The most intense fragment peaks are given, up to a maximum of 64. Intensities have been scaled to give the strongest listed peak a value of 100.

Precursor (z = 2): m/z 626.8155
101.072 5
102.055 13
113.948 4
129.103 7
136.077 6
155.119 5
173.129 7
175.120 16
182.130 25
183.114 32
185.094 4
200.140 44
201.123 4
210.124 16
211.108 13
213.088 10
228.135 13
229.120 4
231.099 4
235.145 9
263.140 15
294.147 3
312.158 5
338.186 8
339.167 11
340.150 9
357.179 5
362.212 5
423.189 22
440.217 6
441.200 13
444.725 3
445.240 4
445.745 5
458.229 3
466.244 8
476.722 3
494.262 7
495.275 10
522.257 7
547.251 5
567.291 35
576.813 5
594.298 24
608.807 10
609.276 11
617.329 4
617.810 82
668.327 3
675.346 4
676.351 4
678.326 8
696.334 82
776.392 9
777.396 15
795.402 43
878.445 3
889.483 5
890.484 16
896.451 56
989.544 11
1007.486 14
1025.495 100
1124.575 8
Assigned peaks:
101.07	a1
102.06	Imm-E
136.08	Imm-Y
173.13	internal TV-CO
175.12	y1
183.11	internal TV-H2O
200.14	a2
201.12	internal TV
210.12	b2-H2O
211.11	b2-NH3
213.09	internal ET-H2O
228.14	b2
229.12	internal VE
231.10	internal ET
338.19	y2
339.17	b3-H2O
340.15	b3-NH3
357.18	b3
440.22	b4-H2O
441.20	b4-NH3
458.23	b4
466.24	y3
567.29	y4
617.81	precursor-H2O^2+
668.33	b6-H2O
678.33	y5-H2O
696.33	y5
777.40	y6-H2O
795.40	y6
878.45	y7-H2O
896.45	y7
1007.49	y8-H2O
1025.50	y8
Candidates, best first: {"QVETVETQYR": "99%"}
Explained intensity: 73%
Cleavages seen: 8 of 9
Protein match: DNA-directed RNA polymerase subunit beta' (rpoC, A0A1M6LZ86)
Position in protein: 635-644
Stretches of unproven order: Q1-V2

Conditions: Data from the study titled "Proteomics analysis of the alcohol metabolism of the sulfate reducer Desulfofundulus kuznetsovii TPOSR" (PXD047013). The sample under study is from Desulfofundulus sp. TPOSR. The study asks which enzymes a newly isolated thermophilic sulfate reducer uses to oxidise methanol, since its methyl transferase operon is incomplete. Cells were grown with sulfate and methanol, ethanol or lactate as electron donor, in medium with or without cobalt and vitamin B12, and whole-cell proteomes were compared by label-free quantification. Conditions of this sample: strain: TPOSR (DSM 110707); genome: GCF_011393055.1; material: cells; treatment: lactate (20 mM) as electron donor; time: mid-exponential phase. The digest was prepared with trypsin. Mass spectrometer: Orbitrap Exploris 480. Fragmentation method: HCD.